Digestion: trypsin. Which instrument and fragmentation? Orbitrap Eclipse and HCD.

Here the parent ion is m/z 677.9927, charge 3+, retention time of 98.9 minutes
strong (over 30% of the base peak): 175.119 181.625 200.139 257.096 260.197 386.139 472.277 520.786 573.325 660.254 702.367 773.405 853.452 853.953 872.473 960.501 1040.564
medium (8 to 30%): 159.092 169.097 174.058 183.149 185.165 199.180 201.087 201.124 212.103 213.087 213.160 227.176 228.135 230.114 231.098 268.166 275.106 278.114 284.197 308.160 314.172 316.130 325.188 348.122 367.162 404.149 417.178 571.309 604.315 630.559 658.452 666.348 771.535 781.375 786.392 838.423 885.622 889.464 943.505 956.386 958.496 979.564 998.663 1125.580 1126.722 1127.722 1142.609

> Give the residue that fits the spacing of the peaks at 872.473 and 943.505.
The interval measures 71.032 and matches alanine (A), residue mass 71.037.

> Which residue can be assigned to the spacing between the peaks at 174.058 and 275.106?
Gap: 101.048 | Match: threonine (T) | Residue mass: 101.048

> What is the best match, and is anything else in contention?
[Acetyl]-MTEWETATPAVAETPDIK
ID confidence: confident, 99%
Not ruled out: none

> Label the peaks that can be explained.
ion	m/z
y7	773.405
y10	1040.564
y10 2+	520.786
b3-H2O	386.139
y8	872.473
y6	702.367
y4	472.277
y2	260.197
y5	573.325
b2-H2O	257.096
b3	404.149
imm. W	159.092
b2	275.106
y9	943.505
internal PAV	268.166
internal TEW	417.178
y11 2+	571.309
b1	174.058

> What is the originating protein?
Small ribosomal subunit protein uS7 (Rps5, A0A061HTF9), residues 1 to 18.